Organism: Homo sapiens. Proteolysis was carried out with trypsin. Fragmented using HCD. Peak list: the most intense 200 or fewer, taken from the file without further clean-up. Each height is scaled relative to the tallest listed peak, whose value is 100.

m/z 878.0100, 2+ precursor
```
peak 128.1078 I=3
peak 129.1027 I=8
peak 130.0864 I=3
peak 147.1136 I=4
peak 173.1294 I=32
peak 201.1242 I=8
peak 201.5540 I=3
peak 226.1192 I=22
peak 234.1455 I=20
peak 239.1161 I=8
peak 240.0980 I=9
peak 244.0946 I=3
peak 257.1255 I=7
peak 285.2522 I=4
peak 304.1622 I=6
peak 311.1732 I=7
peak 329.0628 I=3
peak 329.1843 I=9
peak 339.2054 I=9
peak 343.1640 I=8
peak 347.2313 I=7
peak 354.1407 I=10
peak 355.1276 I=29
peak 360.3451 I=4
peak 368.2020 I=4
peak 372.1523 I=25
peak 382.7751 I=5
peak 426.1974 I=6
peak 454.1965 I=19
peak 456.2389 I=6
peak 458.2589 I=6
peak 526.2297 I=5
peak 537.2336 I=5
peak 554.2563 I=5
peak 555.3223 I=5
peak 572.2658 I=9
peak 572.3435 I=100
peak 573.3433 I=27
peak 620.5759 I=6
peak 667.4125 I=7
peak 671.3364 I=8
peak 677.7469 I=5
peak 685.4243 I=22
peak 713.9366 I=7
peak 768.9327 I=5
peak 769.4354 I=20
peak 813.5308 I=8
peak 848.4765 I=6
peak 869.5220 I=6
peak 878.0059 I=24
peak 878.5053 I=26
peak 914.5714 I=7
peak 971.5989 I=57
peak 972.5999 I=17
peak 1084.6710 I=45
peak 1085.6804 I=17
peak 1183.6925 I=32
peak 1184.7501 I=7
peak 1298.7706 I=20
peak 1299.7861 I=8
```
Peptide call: SIQQDVLGTKLPQLSK
Reliability: firm, 99%
Monoisotopic mass: 1753.9938 Da; Organism: Homo sapiens; Order not shown by the fragments: S1-I2, P12-Q13
Fragment matches:
y1-H2O 129.1027
y1-NH3 130.0864
y1 147.1136
a2 173.1294
b2 201.1242
internal PQ 226.1192
y2 234.1455
internal QD 244.0946
internal QQ 257.1255
b3-H2O 311.1732
b3 329.1843
internal LPQ 339.2054
internal QDV 343.1640
y3 347.2313
internal QQD 372.1523
y4-NH3 458.2589
b5-H2O 554.2563
y5-NH3 555.3223
b5 572.2658
y5 572.3435
y5 M+1 573.3433
y6-H2O 667.4125
b6 671.3364
y6 685.4243
y14-H2O²⁺ 768.9327
y14-NH3²⁺ 769.4354
y7 813.5308
precursor²⁺ 878.0059
precursor²⁺ M+1 878.5053
y8 914.5714
y9 971.5989
y9 M+1 972.5999
y10 1084.6710
y10 M+1 1085.6804
b11 1183.6925
y12 1298.7706